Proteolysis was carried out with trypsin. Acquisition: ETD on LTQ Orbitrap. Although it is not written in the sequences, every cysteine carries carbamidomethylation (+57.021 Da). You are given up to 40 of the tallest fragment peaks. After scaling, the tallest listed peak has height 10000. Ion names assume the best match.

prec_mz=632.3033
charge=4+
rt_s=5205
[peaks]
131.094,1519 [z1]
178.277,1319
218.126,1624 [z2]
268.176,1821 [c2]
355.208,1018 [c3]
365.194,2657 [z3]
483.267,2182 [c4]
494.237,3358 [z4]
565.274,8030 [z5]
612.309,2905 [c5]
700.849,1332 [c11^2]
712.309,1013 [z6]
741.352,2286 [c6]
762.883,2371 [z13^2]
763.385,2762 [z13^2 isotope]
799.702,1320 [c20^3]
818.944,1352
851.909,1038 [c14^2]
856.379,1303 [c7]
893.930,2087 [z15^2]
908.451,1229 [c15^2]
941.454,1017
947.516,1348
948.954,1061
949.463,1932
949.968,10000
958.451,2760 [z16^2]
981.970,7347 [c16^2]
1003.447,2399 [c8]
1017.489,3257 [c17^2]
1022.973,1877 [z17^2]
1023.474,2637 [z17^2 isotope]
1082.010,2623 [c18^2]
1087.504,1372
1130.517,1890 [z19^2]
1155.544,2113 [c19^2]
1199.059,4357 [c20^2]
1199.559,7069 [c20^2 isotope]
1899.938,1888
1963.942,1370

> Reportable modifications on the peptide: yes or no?
Reportable modification: yes; oxidation on M16.

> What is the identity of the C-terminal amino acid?
K = lysine.

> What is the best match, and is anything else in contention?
{"LHSQEEDFRLQNSTLM(+15.99)AEFSK": "99%"}

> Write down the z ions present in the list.
z1, z2, z3, z4, z5, z6, z13, z15, z16, z17 and z19.